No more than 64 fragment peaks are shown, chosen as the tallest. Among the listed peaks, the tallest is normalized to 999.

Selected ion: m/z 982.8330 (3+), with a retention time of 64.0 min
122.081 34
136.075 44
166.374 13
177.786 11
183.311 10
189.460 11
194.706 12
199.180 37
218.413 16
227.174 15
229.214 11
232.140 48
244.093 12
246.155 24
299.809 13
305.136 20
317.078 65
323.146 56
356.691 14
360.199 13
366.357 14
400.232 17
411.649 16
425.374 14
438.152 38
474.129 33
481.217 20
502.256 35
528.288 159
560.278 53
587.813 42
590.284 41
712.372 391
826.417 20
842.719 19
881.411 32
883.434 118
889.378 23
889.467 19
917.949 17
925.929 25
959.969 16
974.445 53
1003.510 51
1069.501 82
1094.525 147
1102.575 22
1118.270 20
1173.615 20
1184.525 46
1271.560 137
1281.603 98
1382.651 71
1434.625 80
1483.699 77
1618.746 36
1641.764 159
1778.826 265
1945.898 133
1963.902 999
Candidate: LIPDTLYSVNLVALYSDGEGNPSPAQGR, probability 90%
PTMs: none
Monoisotopic mass: 2945.4771 Da
Bonds covered: 12 of 27
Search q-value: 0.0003
From protein: Collagen alpha-1(XII) chain (COL12A1, Q99715)
Location: 1994-2021
Species: Homo sapiens
Precursor neutral mass: 2945.477 Da
Peak assignments:
712.372 y7
528.288 y5
1271.560 y13
883.434 y9
1069.501 y11
1434.625 y14
232.140 y2
1184.525 y12
136.075 Imm-Y
590.284 int. PDTLY
199.180 a2
1618.746 y16
826.417 y8
227.174 b2
356.691 y7++
360.199 y3
244.093 int. GEG
Probable co-eluting peptide: NAHSATTWSGQYVGGAEAR (2+), giving y2 246.155, b3 323.146, b5 481.217, y6 560.278, y11 1094.525

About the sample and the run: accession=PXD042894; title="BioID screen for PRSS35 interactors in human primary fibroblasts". The sample analysed here came from Homo sapiens. Conditions of this sample: strain: primary fibroblasts; material: cells; genotype: doxycycline-inducible PRSS35-BirA-HA; treatment: doxycycline + biotin; dose: 20 ng/ml doxycycline, 50 uM biotin; time: 16 h pre-treatment then 24 h with biotin; extract: streptavidin pull-down of biotinylated proteins. enzyme=trypsin. Run on Q Exactive HF.